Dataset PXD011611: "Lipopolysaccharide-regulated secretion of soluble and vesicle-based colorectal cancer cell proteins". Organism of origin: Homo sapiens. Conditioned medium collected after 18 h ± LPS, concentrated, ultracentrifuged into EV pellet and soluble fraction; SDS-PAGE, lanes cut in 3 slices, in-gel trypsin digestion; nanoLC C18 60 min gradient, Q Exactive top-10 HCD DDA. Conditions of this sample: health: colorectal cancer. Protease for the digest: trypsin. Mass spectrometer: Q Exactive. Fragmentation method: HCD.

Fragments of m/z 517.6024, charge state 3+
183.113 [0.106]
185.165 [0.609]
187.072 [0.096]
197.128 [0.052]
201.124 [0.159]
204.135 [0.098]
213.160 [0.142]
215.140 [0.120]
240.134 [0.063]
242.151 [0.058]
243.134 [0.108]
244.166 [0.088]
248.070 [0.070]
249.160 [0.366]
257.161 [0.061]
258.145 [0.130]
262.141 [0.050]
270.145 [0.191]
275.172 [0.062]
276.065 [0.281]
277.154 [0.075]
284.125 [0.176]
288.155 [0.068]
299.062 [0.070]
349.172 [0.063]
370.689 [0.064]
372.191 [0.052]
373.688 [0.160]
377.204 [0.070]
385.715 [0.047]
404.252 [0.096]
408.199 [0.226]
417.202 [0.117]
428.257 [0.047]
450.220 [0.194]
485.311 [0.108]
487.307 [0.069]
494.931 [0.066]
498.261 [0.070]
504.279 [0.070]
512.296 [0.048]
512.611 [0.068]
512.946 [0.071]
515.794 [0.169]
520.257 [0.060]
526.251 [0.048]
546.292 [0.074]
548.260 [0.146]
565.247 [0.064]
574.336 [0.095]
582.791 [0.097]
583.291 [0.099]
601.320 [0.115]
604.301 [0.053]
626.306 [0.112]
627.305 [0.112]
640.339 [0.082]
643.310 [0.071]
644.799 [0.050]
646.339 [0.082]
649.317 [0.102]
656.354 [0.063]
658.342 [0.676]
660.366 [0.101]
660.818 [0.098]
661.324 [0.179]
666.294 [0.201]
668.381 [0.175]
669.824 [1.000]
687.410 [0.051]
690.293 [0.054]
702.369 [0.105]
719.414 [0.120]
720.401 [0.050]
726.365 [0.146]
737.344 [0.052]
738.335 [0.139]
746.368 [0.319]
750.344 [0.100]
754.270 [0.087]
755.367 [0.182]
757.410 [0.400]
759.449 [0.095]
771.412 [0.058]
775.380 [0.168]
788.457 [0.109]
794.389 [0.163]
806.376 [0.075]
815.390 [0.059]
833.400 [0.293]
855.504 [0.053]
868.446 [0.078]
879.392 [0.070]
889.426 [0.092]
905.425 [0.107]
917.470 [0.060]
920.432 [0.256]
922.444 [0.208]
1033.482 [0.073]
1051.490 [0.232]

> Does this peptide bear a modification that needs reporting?
No, nothing to report.

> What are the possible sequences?
VISSIEQKTDTSDK (99%)

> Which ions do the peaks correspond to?
185.165 a2
213.160 b2
262.141 y2
270.145 int ISS-H2O
288.155 int ISS
349.172 y3
417.202 int SSIE
450.220 y4
526.251 y9++
565.247 y5
582.791 y10++
583.291 y10++ 13C
626.306 y11++
660.818 y12-H2O++
666.294 y6
669.824 y12++
726.365 y13++
757.410 b7
794.389 y7
905.425 y8-NH3
922.444 y8
1033.482 y9-H2O
1051.490 y9

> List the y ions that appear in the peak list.
y2, y3, y4, y5, y6, y7, y8, y9, y10, y11, y12 and y13.